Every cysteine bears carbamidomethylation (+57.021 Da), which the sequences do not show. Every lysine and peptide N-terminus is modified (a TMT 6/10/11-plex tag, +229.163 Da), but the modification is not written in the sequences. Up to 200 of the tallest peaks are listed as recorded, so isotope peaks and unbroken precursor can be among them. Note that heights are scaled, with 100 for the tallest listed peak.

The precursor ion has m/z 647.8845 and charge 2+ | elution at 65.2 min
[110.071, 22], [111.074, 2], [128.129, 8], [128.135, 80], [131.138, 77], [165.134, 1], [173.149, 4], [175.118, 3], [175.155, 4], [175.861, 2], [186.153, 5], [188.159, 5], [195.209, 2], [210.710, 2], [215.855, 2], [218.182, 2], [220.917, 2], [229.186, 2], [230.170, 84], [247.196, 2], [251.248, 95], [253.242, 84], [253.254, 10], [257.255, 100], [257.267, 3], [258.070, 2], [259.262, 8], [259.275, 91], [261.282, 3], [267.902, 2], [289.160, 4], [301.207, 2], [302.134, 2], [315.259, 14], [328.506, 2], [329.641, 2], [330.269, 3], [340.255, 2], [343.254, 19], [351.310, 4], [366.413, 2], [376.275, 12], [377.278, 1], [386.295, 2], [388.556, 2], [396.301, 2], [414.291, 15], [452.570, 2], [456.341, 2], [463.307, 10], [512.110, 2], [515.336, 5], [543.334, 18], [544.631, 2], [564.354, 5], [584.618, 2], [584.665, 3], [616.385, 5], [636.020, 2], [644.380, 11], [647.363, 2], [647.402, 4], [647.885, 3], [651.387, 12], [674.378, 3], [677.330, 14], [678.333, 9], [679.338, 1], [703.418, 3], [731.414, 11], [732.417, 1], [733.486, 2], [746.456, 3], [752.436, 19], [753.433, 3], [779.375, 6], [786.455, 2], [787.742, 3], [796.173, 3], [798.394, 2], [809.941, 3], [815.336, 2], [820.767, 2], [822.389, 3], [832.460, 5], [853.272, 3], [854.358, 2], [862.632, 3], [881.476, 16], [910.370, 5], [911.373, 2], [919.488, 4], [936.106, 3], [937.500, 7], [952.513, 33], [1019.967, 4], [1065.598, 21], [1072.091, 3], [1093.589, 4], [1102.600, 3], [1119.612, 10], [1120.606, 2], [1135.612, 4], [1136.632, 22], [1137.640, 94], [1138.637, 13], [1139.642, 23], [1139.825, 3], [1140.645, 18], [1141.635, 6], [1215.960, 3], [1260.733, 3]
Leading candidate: LAETSTSK
Confidence: 0.99
Modified residues: only the fixed ones
Molecular formula: C50[13C]8H101N11[15N]2O19
Calculated mass: 1293.7546 Da
Explained intensity: 37%
Cleavages seen: 7 of 7
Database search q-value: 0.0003
From protein: FHA domain-containing protein (MGAL_10B009428, A0A8B6FS94)
Protein's organism: Mytilus galloprovincialis
Observed mass: 1293.754 Da
Fragment matches:
ion	m/z
y(1)	376.28
y(2)	463.31
y(3)	564.35
y(4)	651.39
y(5)	752.44
y(6)	881.48
y(7)	952.51
b(1)	343.25
b(2)	414.29
b(3)	543.33
b(4)	644.38
b(5)	731.41
b(6)	832.46
b(7)	919.49
a(1)	315.26
a(2)	386.30
a(3)	515.34
a(4)	616.39
a(5)	703.42
prec++	647.89
intact tag	230.17
reporter	128.13
reporter	128.14
reporter	131.14
y(1) 13C	377.28
b(5) 13C	732.42
y(5) 13C	753.43

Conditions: Material from Mytilus galloprovincialis was analysed. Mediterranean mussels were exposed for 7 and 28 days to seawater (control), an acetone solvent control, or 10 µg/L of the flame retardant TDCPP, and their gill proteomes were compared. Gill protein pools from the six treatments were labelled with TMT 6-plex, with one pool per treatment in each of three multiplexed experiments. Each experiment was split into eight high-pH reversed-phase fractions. The sample: run type: fraction series; material: gills; mixed conditions: control, solvent control (acetone) and TDCPP 10 µg/L at 7 and 28 days; extract: high pH reversed-phase peptide fraction; fraction: fraction 4. Peptides were produced with trypsin as the protease. Analysis was carried out on LTQ Orbitrap Elite.